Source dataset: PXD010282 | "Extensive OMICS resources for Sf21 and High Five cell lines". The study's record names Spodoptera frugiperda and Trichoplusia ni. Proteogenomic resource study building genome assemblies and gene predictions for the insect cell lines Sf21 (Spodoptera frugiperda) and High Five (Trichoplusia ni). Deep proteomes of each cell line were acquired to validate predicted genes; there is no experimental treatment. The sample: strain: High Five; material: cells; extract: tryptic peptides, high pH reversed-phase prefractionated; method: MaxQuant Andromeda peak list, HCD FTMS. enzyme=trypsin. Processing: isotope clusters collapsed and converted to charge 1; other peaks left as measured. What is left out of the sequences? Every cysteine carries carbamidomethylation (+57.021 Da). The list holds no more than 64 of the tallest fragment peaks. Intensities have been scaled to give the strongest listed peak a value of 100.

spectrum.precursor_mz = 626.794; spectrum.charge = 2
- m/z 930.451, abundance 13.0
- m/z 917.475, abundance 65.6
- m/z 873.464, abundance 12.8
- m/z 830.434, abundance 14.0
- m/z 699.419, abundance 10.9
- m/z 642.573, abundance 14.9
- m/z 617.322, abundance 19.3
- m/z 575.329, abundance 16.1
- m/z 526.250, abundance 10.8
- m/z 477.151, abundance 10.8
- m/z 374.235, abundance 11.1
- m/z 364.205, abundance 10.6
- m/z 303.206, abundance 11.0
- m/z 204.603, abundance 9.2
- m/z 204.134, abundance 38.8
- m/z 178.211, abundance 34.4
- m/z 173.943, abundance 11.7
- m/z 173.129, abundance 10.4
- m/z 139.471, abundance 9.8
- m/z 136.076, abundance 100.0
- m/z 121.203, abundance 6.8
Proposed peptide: DGYSNVNEAVGK, probability 99%
Monoisotopic mass: 1251.5731 Da
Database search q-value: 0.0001
Protein match: Dihydroorotate dehydrogenase (quinone), mitochondrial (LOC113497949, A0A7E5VZR1)
Protein positions: 378-389
Organism: Trichoplusia ni
Residues the ladder does not order: D1-Y3, N5-V6, N7-E8, G11-K12
Ion assignments:
* 204.134 = y2 +GK
* 303.206 = y3 +V
* 374.235 = y4 +A
* 617.322 = y6 +NE
* 830.434 = y8 +NV
* 917.475 = y9 +S
* 136.076 = imm Y